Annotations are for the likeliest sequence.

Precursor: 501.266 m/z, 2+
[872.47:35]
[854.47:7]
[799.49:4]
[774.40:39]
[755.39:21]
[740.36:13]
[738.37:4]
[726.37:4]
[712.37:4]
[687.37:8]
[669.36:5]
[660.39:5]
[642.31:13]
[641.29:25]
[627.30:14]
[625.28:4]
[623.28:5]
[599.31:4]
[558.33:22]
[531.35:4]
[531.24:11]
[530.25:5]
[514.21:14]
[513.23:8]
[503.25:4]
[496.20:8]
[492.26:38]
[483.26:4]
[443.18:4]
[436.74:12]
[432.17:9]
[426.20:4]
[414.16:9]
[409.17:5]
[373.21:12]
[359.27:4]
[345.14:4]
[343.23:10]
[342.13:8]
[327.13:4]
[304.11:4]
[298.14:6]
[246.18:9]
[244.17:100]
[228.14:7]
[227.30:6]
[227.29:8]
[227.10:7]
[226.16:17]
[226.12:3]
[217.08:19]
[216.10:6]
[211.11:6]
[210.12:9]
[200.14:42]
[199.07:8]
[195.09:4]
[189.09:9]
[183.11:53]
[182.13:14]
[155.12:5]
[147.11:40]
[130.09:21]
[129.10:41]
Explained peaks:
m/z 129.10: y1-H2O
m/z 130.09: y1-NH3
m/z 147.11: y1
m/z 189.09: SE-CO internal
m/z 199.07: SE-H2O internal
m/z 200.14: a2
m/z 210.12: b2-H2O
m/z 211.11: b2-NH3
m/z 216.10: SQ internal
m/z 217.08: SE internal
m/z 226.16: y2-H2O
m/z 228.14: b2
m/z 244.17: y2
m/z 298.14: b3-NH3
m/z 304.11: SES internal
m/z 327.13: ESQ-H2O internal
m/z 343.23: y3
m/z 345.14: ESQ internal
m/z 426.20: b4-H2O
m/z 432.17: SESQ internal
m/z 492.26: prec-H2O++
m/z 503.25: a5
m/z 513.23: b5-H2O
m/z 514.21: b5-NH3
m/z 531.24: b5
m/z 558.33: y5
m/z 641.29: b6-H2O
m/z 669.36: y6-H2O
m/z 687.37: y6
m/z 740.36: b7-H2O
m/z 774.40: y7
Top candidate: QVSESQVPK, very strong, 99%
Molecular formula: C42H72N12O16
Theoretical neutral mass: 1000.5189 Da
Bonds covered: 7 of 8
Measured neutral mass: 1000.517 Da
Order not shown by the fragments: Q1-V2

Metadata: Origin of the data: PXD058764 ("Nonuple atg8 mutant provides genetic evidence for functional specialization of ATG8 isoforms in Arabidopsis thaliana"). The sample was taken from Arabidopsis thaliana. Seedlings in ½ MS or nitrogen-free ½ MS overnight, 50 µM biotin 1 h; streptavidin pull-down, on-bead trypsin digestion; nanoLC C18 120 min gradient, Orbitrap Exploris 480 DDA with FAIMS (CV −45/−60/−75 V). The sample: strain: Col-0; material: seedlings, 7-day-old; extract: streptavidin pull-down of biotinylated proteins, on-bead trypsin digest. Proteolytic enzyme: trypsin. The measurements used Orbitrap Exploris 480 as the mass spectrometer and HCD for fragmentation.